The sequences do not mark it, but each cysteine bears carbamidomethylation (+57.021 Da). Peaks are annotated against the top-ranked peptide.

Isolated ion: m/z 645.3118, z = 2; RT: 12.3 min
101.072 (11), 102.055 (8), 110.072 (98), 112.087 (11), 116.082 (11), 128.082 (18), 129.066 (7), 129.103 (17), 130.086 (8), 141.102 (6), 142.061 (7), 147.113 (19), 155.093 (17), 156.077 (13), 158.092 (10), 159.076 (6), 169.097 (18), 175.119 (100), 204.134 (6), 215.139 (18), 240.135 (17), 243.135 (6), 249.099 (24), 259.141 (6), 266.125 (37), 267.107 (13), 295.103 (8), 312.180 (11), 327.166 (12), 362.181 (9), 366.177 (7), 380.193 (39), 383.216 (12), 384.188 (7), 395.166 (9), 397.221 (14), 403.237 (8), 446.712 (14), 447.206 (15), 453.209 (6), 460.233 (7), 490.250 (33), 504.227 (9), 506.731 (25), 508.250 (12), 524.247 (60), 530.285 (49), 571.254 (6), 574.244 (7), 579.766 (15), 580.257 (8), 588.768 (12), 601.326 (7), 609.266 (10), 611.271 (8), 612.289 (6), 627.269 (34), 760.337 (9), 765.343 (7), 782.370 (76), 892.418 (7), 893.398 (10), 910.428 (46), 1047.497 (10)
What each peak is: y1 +R at 175.12; y2 +H at 312.18; y3 +A at 383.22; y4 +F at 530.29; y6 +HD at 782.37; y7 +Q at 910.43; y8 +H at 1047.50; y8^2+ at 524.25; y9^2+ +E at 588.77; b2 +IE at 243.14; b3 +H at 380.19; b4 +Q at 508.25; b6 +HD at 760.34; y1-NH3 at 158.09; y6-NH3 at 765.34; y7-H2O at 892.42; y7-NH3 at 893.40; y7-H2O^2+ at 446.71; y7-NH3^2+ at 447.21; y9-H2O^2+ at 579.77; y9-NH3^2+ at 580.26; b3-H2O at 362.18; a2 at 215.14; internal EH-H2O at 249.10; internal HQ at 266.13; internal EH at 267.11; internal EHQ at 395.17; imm Q at 101.07; imm E at 102.06; imm H at 110.07; imm R-NH3 at 112.09
Proposed sequence: IEHQHDFAHR
ID confidence: high, 99%
Modifications: none
Chemical formula: C56H80N20O16
Cleavages seen: 8 of 9
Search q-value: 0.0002
From protein: N-alpha-acetyltransferase 16, NatA auxiliary subunit (hpo-29, Q8WTL6)
Location: 750-759
Neutral mass: 1288.609 Da
Order not fixed by the main ion series: H5-D6

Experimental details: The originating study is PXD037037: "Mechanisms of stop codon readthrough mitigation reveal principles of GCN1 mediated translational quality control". Organisms in this study: Caenorhabditis elegans and Homo sapiens. The proteins underwent trypsin digestion. The measurements used Q Exactive HF as the mass spectrometer and HCD for fragmentation.